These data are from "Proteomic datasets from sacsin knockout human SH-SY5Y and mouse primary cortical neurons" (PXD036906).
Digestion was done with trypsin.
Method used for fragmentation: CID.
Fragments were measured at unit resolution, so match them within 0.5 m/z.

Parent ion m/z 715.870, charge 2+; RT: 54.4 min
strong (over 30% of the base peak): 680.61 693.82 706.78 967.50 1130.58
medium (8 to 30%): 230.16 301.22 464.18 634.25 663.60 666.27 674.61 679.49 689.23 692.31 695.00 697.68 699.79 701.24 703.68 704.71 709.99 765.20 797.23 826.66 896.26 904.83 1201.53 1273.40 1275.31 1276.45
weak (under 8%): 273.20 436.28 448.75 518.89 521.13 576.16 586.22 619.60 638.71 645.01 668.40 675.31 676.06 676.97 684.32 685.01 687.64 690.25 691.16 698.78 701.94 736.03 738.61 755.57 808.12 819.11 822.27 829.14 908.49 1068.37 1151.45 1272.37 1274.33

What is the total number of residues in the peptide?
Residues: 11.

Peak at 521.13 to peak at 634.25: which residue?
A residue mass of 113.08, that of leucine or isoleucine (L/I), matches the observed gap of 113.12.

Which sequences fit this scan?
{"[TMT6plex]-AYGLMMATTSR": "99%"}

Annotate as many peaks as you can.
666.27 y6 | 797.23 y7 | 1130.58 y10 | 301.22 b1 | 521.13 b3 | 634.25 b4 | 765.20 b5 | 896.26 b6 | 1068.37 b8 | 1151.45 b9-H2O | 273.20 a1 | 436.28 a2 | 464.18 y4 or b2 | 967.50 y9 or b7 | 706.78 prec-H2O++

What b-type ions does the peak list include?
b1, b3, b4, b5, b6 and b8.

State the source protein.
Neurexin-2 (Nrxn2, E9Q7X7), residues 765 to 775; the same sequence is also encoded elsewhere (other genes: 1).

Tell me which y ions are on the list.
y6, y7 and y10.